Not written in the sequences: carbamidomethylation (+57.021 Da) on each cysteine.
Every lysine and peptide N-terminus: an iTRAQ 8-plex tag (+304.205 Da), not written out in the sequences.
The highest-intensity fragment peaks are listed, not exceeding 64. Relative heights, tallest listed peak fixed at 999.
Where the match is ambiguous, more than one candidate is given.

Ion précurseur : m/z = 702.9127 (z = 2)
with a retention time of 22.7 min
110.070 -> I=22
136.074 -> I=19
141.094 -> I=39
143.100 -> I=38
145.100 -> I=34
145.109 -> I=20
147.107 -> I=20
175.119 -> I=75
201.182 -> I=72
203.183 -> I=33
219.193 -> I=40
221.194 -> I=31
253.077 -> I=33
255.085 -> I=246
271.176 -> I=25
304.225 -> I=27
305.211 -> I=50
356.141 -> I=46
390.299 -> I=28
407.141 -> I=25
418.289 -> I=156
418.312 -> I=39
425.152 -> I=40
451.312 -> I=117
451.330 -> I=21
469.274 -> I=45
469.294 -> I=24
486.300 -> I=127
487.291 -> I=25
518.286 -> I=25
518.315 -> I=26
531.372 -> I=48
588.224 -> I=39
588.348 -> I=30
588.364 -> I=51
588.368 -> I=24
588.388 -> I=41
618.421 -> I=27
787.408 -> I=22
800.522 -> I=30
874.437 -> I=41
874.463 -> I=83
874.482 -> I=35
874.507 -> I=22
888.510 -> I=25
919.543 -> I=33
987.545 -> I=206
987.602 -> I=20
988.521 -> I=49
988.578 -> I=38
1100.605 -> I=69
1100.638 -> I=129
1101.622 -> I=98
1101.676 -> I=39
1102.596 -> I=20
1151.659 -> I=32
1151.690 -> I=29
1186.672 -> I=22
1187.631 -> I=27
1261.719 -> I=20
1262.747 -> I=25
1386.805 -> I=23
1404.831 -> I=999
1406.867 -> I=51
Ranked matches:
- LLSATEPTLR	confident
Modifications: only the fixed ones
Elemental formula: C55[13C]7H109N16[15N]O19
Calculated monoisotopic mass: 1403.8291 Da
Error: -13.0 ppm
Cleavages seen: 5 of 9
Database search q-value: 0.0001
Neutral mass: 1403.811 Da
Order not shown by the fragments: A4-E6, P7-L9
Peak identities: 175.12 = y(1); 271.18 = y(2)-NH3; 305.21 = cleaved tag; 390.30 = a(1); 418.29 = b(1); 469.27 = y(4)-NH3; 486.30 = y(4); 531.37 = b(2); 618.42 = b(3); 874.46 = y(8); 919.54 = b(6); 987.55 = y(9); 1404.83 = p

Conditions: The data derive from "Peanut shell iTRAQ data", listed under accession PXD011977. Derived from Arachis hypogaea. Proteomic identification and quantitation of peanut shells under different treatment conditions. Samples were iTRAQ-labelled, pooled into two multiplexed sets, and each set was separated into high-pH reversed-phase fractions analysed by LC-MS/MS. Recorded for this sample: run type: fraction series; material: shell; extract: high-pH reversed-phase peptide fraction; itraq channels: mixed treatment conditions. Digested with trypsin. The measurements were made on TripleTOF 5600.